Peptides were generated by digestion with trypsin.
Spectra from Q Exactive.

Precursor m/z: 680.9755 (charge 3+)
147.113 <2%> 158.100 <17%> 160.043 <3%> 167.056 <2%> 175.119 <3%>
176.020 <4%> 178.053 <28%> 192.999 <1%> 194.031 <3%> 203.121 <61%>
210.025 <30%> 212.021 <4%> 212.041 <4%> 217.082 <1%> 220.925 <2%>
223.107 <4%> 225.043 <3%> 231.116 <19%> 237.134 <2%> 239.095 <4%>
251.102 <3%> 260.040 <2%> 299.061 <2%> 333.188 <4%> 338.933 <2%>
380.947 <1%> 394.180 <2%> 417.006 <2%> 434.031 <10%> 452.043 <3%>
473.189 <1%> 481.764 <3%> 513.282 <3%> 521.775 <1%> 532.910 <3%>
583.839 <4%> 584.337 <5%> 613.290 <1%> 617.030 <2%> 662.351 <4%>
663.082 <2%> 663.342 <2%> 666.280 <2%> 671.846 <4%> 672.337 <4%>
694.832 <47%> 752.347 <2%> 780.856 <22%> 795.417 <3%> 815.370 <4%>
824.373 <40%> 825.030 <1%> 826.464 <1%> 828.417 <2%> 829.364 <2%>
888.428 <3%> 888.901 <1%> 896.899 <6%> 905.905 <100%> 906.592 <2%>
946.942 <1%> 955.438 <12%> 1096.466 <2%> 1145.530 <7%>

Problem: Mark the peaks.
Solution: y1 +R 175.119, y3 +AS 333.188, y6 +TVE 662.351, y10 1145.530, y12++ +SR 694.832, y13++ +D 752.347, y14++ +G 780.856, y15++ +S 824.373, y16++ +Y 905.905, y17++ +V 955.438, b2 +MV 231.116, b3 +Y 394.180, y4-NH3++ 223.107, y15-H2O++ 815.370, y16-H2O++ 896.899, a2 203.121, YS internal 251.102

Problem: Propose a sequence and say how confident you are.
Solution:
* MVYSGDSRPC(cam)PETVEASR (confidence 99%)

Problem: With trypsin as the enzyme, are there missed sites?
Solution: Zero.

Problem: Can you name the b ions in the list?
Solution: b2 and b3.

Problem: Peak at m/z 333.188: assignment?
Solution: m/z 333.188 is assigned as y3, that is, the last 3 residues (ASR), charge 1+.